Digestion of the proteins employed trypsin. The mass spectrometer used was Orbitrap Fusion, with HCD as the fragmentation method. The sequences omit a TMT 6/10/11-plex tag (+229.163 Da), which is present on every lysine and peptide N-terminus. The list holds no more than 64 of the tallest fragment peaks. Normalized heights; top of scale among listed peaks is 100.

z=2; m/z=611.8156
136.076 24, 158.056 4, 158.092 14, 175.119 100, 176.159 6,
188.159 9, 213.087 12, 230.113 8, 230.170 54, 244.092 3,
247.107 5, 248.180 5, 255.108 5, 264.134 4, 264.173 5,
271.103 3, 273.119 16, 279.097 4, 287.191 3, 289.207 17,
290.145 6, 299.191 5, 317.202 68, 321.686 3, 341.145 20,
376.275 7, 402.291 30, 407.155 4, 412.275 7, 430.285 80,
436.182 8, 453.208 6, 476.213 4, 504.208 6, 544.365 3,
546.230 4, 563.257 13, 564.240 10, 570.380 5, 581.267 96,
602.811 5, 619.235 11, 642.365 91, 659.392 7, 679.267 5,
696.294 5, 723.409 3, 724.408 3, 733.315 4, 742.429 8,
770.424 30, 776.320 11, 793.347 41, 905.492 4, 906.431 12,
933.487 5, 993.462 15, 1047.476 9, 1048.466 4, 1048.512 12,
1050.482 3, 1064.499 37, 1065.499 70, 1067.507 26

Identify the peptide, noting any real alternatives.
SLPDQYDR (confidence 0.99)

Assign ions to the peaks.
* 136.076 = imm. Y
* 158.092 = y1-NH3
* 175.119 = y1
* 213.087 = internal PD
* 230.170 = whole tag
* 244.092 = internal DQ
* 273.119 = y2-NH3
* 279.097 = internal YD
* 289.207 = a1
* 290.145 = y2
* 317.202 = b1
* 341.145 = internal PDQ
* 402.291 = a2
* 407.155 = internal DQY
* 412.275 = b2-H2O
* 430.285 = b2
* 436.182 = y3-NH3
* 453.208 = y3
* 504.208 = internal PDQY
* 563.257 = y4-H2O
* 564.240 = y4-NH3
* 581.267 = y4
* 602.811 = prec-H2O++
* 619.235 = internal PDQYD
* 642.365 = b4
* 679.267 = y5-NH3
* 696.294 = y5
* 742.429 = a5
* 770.424 = b5
* 776.320 = y6-NH3
* 793.347 = y6
* 905.492 = a6
* 906.431 = y7
* 933.487 = b6
* 1048.512 = b7

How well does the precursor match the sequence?
Error in ppm: -2.1 (calculated m/z 611.8169).

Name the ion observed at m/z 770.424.
The ion observed at m/z 770.424 is b5. It represents the first 5 residues (SLPDQ), charge 1+.

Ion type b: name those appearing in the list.
b1, b2, b4, b5, b6 and b7.

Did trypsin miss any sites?
Zero missed sites.